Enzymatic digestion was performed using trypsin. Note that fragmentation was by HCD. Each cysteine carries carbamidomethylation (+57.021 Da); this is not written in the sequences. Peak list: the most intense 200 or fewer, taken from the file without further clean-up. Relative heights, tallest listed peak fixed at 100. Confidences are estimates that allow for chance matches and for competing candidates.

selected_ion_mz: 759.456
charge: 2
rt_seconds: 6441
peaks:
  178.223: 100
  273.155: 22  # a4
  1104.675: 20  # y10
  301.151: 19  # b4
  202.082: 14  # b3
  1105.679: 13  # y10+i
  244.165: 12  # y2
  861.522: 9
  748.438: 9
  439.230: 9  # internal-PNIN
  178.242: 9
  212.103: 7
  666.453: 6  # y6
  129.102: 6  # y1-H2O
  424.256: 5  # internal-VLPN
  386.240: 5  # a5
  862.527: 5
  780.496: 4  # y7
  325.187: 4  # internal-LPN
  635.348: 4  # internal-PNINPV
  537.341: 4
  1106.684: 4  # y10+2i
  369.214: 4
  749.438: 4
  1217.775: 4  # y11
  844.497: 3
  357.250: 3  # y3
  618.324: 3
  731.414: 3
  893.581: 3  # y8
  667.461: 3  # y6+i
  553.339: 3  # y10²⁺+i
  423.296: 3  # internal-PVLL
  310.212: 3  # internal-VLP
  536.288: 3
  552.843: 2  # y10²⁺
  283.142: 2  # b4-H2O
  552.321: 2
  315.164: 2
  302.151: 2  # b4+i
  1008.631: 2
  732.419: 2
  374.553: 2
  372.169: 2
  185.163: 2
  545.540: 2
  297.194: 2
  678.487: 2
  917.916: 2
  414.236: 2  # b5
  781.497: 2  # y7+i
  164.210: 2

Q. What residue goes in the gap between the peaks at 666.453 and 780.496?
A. The gap equals 114.043 and corresponds to asparagine (N), which has a residue mass of 114.043.

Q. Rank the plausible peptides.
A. SGGVLPNINPVLLPK
Estimated probability: 0.99
Competing matches: none

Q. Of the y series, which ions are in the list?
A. y2, y3, y6, y7, y8, y10 and y11.